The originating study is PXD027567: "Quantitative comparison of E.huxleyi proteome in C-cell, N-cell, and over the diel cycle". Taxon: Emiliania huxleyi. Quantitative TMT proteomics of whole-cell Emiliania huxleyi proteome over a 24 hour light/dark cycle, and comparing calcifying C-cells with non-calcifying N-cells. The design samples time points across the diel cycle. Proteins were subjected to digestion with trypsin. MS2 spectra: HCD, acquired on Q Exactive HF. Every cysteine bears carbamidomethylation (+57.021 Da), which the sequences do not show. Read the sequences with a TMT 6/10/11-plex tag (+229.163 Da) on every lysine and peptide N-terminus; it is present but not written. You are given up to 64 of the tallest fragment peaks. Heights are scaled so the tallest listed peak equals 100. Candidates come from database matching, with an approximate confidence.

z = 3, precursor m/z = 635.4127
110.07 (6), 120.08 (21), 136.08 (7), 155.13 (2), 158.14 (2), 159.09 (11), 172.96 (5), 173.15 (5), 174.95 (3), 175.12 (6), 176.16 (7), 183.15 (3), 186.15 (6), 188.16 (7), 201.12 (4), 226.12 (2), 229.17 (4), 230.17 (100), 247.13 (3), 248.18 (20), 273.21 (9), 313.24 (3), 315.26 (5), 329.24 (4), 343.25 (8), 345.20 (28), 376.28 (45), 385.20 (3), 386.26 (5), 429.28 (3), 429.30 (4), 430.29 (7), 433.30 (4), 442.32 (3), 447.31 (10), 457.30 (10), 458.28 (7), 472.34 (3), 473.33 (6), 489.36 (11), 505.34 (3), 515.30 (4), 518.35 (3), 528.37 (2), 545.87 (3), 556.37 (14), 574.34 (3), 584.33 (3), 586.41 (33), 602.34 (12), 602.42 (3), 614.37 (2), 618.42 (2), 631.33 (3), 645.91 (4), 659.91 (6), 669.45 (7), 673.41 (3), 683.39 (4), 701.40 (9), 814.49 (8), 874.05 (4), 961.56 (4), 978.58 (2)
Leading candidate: DIGSVLFKPLK
Posterior probability: 99%
Modifications: only the fixed ones
Elemental formula: C82[13C]12H157N16[15N]3O21
Monoisotopic mass: 1903.2115 Da
Error: +2.5 ppm
Explained intensity: 59%
Bonds covered: 10 of 10
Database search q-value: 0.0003
Protein: NAD(P) transhydrogenase, mitochondrial (EHUX00137_LOCUS26173, A0A7S3SSK4)
Residues: 865-875
Species: Emiliania huxleyi
Fragment assignments: immonium F = 120.08; cleaved tag = 230.17; b1 = 345.20; y1 = 376.28; a2 = 430.29; b2 = 458.28; y4^2+ = 472.34; y2 = 489.36; b3 = 515.30; y5^2+ = 545.87; a4 = 574.34; b4-H2O = 584.33; y3 = 586.41; b4 = 602.34; y6^2+ = 602.42; int(LFK) = 618.42; b8^2+ = 659.91; a5 = 673.41; b5-H2O = 683.39; b5 = 701.40; b6 = 814.49; b7 = 961.56